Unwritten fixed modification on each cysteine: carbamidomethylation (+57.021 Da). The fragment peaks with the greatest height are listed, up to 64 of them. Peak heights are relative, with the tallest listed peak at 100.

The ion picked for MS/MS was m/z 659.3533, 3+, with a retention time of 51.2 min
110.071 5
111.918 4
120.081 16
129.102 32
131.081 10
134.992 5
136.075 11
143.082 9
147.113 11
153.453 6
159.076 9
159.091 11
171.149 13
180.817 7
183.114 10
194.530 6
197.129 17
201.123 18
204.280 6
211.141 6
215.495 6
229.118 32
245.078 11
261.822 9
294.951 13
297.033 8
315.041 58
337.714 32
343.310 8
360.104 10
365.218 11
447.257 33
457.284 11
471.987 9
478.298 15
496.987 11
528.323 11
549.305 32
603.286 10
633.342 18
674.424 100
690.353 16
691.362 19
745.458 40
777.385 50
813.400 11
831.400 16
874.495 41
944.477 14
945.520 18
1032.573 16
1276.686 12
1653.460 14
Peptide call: LDEDVKMISAEAPVLFAK
Conf.: almost certain
Modifications: none
Elemental formula: C89H146N20O28S
Theoretical neutral mass: 1975.0336 Da
Mass error: +2.3 ppm
Share of listed intensity explained: 52%
Backbone bonds with an ion: 10 of 17
Protein: Nuclear transcription factor Y subunit gamma (NFYC, Q13952)
Protein positions: 54-71
Species: Homo sapiens
Observed mass: 1975.038 Da
Residues whose order the peaks leave open: L1-D2, E3-K6, S9-A10, P13-V14, F16-A17
Fragment ions:
- 120.081: F immonium
- 129.102: y1-H2O
- 131.081: int. SA-CO
- 147.113: y1
- 159.076: int. SA
- 183.114: y3 2+
- 197.129: int. PV
- 201.123: a2
- 229.118: b2
- 245.078: int. DE
- 337.714: y6 2+
- 360.104: int. DED
- 365.218: y3
- 457.284: int. PVLF
- 478.298: y4
- 674.424: y6
- 745.458: y7
- 831.400: b7
- 874.495: y8
- 944.477: b8
- 1032.573: y10
- 1276.686: y12

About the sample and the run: Sample origin: Homo sapiens. Enzyme: trypsin. Acquired with HCD fragmentation.